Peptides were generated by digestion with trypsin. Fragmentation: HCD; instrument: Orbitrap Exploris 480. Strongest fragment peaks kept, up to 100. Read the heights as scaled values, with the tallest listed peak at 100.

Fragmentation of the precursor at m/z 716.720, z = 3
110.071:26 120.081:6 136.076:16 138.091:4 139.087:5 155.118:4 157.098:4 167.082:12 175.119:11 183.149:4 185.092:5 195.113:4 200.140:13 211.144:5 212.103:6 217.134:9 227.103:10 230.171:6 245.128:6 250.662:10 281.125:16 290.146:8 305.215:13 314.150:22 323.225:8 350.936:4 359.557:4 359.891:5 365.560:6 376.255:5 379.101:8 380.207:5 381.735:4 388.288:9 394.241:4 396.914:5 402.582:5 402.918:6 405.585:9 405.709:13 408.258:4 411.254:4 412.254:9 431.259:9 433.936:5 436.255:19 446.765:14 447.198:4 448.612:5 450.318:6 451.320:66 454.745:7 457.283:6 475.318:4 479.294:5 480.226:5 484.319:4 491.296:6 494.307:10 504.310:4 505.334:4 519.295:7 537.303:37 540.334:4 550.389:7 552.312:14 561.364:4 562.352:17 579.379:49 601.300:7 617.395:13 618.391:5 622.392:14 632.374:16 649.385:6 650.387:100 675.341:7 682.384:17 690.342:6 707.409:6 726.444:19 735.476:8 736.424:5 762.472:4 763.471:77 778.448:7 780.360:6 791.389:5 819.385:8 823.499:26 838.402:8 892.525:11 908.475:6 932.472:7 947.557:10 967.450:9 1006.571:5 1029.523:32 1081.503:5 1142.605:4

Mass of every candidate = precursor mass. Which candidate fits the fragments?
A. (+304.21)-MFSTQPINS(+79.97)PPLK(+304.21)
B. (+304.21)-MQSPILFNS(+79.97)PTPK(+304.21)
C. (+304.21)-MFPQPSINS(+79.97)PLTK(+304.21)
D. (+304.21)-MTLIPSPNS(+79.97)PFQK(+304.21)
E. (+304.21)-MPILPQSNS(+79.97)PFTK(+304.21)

D, peptide (+304.21)-MTLIPSPNS(+79.97)PFQK(+304.21). Looking at matched b and y ions, we get 2 for A, 2 for B, 2 for C, 11 for D and 2 for E.

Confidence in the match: very strong
Labelled peaks: 451.320 = y1 | 579.379 = y2 | 726.444 = y3 | 823.499 = y4 | 412.254 = y4^2+ | 601.300 = y7^2+ | 436.255 = b1 | 537.303 = b2 | 650.387 = b3 | 763.471 = b4 | 947.557 = b6 | 562.352 = y2-NH3 | 892.525 = y5-H3PO4 | 446.765 = y5-H3PO4^2+ | 1006.571 = y6-H3PO4 | 552.312 = y7-H3PO4^2+ | 519.295 = b2-H2O | 632.374 = b3-H2O | 408.258 = a1 | 622.392 = a3 | 735.476 = a4 | 157.098 = int. PS-CO | 167.082 = int. PS-H2O | 183.149 = int. IP-CO | 185.092 = int. PS | 211.144 = int. IP | 212.103 = int. PN | 217.134 = int. PF-CO | 245.128 = int. PF | 379.101 = int. PNS(+79.97) | 120.081 = Imm-F | 305.215 = cleaved tag